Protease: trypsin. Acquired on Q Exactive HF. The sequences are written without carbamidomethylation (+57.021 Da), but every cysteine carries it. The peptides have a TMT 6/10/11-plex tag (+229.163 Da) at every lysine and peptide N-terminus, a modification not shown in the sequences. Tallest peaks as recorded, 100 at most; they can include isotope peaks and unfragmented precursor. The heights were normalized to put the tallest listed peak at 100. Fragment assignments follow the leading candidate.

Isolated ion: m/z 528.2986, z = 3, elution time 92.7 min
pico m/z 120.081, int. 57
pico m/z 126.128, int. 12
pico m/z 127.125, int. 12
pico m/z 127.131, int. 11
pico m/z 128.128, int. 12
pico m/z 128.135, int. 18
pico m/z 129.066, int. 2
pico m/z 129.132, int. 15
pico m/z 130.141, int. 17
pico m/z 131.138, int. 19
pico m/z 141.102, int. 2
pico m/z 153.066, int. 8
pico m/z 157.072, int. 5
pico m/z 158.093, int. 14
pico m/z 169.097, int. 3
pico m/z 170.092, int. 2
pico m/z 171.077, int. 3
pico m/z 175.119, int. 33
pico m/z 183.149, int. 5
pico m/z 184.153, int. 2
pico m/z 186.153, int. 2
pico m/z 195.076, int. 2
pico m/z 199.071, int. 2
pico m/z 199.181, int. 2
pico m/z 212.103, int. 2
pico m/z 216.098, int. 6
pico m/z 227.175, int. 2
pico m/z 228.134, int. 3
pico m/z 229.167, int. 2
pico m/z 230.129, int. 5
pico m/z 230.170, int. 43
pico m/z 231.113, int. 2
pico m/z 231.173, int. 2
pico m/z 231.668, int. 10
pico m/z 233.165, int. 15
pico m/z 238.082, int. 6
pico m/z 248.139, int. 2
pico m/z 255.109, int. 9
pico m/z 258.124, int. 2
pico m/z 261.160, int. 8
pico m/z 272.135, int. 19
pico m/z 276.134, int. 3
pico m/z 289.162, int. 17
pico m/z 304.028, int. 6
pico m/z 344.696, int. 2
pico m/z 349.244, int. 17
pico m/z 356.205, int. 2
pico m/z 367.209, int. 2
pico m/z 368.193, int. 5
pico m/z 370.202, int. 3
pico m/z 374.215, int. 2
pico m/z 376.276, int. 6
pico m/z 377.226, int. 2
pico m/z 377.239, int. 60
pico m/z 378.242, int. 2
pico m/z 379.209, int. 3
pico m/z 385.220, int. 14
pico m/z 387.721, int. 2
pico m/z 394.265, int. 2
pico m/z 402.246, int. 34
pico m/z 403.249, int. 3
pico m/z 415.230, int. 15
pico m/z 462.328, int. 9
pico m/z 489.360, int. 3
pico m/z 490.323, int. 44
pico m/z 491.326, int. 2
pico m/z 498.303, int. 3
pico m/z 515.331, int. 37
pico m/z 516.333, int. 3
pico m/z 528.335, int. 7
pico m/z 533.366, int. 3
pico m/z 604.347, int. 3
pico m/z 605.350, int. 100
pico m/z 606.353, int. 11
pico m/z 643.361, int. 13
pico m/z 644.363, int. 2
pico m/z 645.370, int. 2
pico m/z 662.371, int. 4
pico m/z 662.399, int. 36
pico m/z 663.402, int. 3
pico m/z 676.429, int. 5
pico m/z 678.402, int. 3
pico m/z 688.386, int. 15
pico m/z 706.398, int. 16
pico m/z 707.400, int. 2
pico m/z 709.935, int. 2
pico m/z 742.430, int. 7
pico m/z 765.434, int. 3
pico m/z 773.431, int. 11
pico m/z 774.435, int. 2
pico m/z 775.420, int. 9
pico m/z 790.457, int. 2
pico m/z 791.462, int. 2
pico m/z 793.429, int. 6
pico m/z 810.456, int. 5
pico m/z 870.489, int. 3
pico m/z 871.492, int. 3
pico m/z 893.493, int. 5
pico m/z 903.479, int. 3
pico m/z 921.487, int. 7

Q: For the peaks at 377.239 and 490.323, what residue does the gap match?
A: Between the peaks lies a gap of 113.084, matching leucine or isoleucine (L/I), for which the residue mass is 113.084.

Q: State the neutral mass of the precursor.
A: The calculation (m/z − 1.00728) × 3 returns 1581.874 Da.

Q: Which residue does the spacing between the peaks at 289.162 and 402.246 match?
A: The two peaks differ by 113.084; this matches leucine or isoleucine (L/I), residue mass 113.084.

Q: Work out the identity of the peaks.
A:
ion	m/z
y1 +R	175.119
y2 +N	289.162
y3 +L	402.246
y4 +I	515.331
y5 +F	662.399
y6 +Q	790.457
b1 +F	377.239
b2 +I	490.323
b3 +D	605.350
b4 +T	706.398
b5 +S	793.429
b6 +Q	921.487
y1-NH3	158.093
y2-NH3	272.135
y3-NH3	385.220
y4-NH3	498.303
y6-NH3	773.431
b4-H2O	688.386
b5-H2O	775.420
b6-H2O	903.479
a1	349.244
a2	462.328
a4	678.402
a5	765.434
a6	893.493
int. IL-CO	199.181
int. SQ	216.098
int. IL	227.175
int. LN	228.134
int. FI-CO	233.165
int. QF-CO	248.139
int. FI	261.160
int. QF	276.134
imm(F)	120.081
tag ion	230.170
reporter ion	126.128
reporter ion	127.125
reporter ion	127.131
reporter ion	128.128
reporter ion	128.135
reporter ion	129.132
reporter ion	130.141
reporter ion	131.138
tag ion 13C	231.173
b1 13C	378.242
y3 13C	403.249
b2 13C	491.326
y4 13C	516.333
b3 13C	606.353
y5 13C	663.402
b4 13C	707.400
y6-NH3 13C	774.435
y6 13C	791.462

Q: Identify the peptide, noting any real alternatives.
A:
#1 FIDTSQFILNR: 99%

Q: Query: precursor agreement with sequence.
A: Error in ppm: +1.4 (calculated m/z 528.2979).